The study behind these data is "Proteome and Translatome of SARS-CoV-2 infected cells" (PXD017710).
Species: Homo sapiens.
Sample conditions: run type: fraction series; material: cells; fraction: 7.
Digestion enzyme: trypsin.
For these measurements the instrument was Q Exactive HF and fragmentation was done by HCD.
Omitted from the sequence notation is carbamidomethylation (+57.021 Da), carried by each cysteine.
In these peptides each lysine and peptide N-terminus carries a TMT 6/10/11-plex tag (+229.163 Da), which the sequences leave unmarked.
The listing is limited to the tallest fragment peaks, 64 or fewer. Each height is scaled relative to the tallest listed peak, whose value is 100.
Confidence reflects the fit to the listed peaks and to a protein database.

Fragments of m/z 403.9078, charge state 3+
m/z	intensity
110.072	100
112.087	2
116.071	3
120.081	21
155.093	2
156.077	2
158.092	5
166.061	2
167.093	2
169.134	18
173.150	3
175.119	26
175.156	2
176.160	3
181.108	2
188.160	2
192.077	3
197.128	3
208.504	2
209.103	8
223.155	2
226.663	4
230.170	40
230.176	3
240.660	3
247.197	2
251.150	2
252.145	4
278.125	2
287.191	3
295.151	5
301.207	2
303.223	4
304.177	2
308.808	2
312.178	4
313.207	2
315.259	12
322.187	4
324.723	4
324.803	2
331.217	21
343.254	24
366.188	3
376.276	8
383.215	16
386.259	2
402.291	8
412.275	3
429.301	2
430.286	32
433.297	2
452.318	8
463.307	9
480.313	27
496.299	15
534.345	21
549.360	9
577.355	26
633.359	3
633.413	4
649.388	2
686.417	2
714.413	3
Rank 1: TVFHLAHR
Assignment confidence: high, 99%
Other possibilities: n/a
Modifications: only the fixed ones
Formula: C53[13C]4H89N16[15N]O12
Calculated mass: 1208.6981 Da
Precursor mass error: +2.9 ppm
Matched intensity: 64%
Cleavages seen: 7 of 7
Source protein: Golgi-specific brefeldin A-resistance guanine nucleotide exchange factor 1 (GBF1, Q92538)
Protein positions: 1012-1019
Measured neutral mass: 1208.702 Da
Order not fixed by the main ion series: none
Assigned peaks: 110.072 (H immonium), 112.087 (R-17 immonium), 120.081 (F immonium), 158.092 (y1-17), 175.119 (y1), 181.108 (AH-28 internal), 209.103 (AH internal), 223.155 (HL-28 internal), 230.170 (tag ion), 251.150 (HL internal), 295.151 (y2-17), 303.223 (a1), 312.178 (y2), 322.187 (HLA internal), 331.217 (b1), 366.188 (y3-17), 383.215 (y3), 402.291 (a2), 412.275 (b2-18), 430.286 (b2), 496.299 (y4), 549.360 (a3), 577.355 (b3), 633.359 (y5), 686.417 (a4), 714.413 (b4)